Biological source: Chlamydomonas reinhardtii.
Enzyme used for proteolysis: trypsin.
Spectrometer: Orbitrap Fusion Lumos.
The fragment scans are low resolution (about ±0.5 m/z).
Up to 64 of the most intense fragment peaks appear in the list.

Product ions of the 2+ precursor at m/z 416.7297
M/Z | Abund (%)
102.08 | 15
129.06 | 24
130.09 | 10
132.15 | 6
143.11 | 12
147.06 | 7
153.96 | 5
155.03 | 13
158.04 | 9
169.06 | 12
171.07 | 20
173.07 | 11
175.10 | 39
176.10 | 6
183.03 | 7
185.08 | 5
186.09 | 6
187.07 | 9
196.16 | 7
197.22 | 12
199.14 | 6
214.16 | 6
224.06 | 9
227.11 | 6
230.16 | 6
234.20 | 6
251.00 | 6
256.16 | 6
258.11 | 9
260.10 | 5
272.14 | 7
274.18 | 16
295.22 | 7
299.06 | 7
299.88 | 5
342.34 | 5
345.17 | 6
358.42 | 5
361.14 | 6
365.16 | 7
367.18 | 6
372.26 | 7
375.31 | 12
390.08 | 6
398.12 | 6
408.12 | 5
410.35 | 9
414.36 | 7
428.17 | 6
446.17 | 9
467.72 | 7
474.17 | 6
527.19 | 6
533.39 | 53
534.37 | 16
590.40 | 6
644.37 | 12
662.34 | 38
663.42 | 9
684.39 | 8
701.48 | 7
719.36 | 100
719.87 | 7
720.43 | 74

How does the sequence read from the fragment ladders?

The precursor's neutral mass is 831.445 Da, given m/z 416.7297 and charge 2+.

y ladder, read from the C-terminal end, beginning with water plus a proton (19.018):
y1 175.10: +156.08 = R
y2 274.18: +99.08 = V
y3 375.31: +101.13 = T
y4 446.17: +70.86 = A
y5 533.39: +87.22 = S
y6 662.34: +128.95 = E
y7 719.36: +57.02 = G
From the last y ion to the intact peptide (MH+): 113.09 = L/I

We match the spectrum to IGESATVR, calculated mass 831.445 Da. The mass differences alone cannot distinguish L from I.

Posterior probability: 99%
Ion assignments:
y7: 719.36
y5: 533.39
y1: 175.10
y6: 662.34
b2: 171.07
y5 iso1: 534.37
y2: 274.18
y3: 375.31
a2: 143.11
y6-H2O: 644.37
y6 iso1: 663.42
y5-H2O²⁺: 258.11
y1-NH3: 158.04
y4: 446.17
a3: 272.14
y4-H2O: 428.17
y2-H2O: 256.16